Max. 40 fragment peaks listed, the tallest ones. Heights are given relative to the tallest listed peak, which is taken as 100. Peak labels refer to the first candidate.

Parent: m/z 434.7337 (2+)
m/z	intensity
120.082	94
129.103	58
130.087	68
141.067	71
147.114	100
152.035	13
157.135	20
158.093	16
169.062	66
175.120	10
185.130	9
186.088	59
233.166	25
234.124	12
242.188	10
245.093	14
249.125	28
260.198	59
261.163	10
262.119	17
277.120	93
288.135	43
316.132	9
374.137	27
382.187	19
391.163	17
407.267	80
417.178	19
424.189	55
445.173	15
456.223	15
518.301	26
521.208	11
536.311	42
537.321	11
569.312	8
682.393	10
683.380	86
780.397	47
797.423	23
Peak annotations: 147.114 y(1) +K | 260.198 y(2) +L | 407.267 y(3) +F | 536.311 y(4) +E | 683.380 y(5) +F | 797.423 y(6) +N | 186.088 b(2) +AN | 129.103 y(1)-H2O | 130.087 y(1)-NH3 | 242.188 y(2)-H2O | 518.301 y(4)-H2O | 780.397 y(6)-NH3 | 169.062 b(2)-NH3 | 316.132 b(3)-NH3 | 445.173 b(4)-NH3 | 158.093 a(2) | 233.166 internal-FL-CO | 234.124 internal-NF-CO | 249.125 internal-FE-CO | 261.163 internal-FL | 262.119 internal-NF | 277.120 internal-FE | 391.163 internal-NFE | 424.189 internal-FEF | 120.082 imm(F)
ID: ANFEFLK (almost certain)
Chemical formula: C42H61N9O11; Monoisotopic mass: 867.4491 Da; Explained intensity: 79%; Bond coverage: 6 of 6; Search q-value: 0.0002; Measured neutral mass: 867.453 Da; Residues the ladder does not order: none

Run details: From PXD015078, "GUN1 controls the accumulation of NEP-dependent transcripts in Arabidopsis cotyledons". This sample is of Arabidopsis thaliana origin. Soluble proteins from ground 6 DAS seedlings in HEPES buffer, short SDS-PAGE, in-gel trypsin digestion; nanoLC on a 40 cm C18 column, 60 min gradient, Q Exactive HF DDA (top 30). Recorded for this sample: strain: Col-0; genotype: wild type; material: seedlings (cotyledons); treatment: lincomycin; time: 6 days after sowing; extract: soluble protein fraction. Cleaved with trypsin.